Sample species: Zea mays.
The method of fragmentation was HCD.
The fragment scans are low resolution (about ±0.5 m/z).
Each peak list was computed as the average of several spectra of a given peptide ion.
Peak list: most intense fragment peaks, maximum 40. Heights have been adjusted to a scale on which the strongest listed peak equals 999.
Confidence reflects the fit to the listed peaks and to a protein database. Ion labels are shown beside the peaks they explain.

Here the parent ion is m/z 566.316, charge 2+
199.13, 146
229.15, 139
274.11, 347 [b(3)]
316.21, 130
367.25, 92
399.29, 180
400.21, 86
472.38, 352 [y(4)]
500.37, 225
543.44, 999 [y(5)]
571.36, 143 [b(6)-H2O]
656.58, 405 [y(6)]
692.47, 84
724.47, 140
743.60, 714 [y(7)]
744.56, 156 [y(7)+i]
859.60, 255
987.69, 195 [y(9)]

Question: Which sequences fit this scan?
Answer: SGEDSIAIVLK (secure, 99%)

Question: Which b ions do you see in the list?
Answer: b3.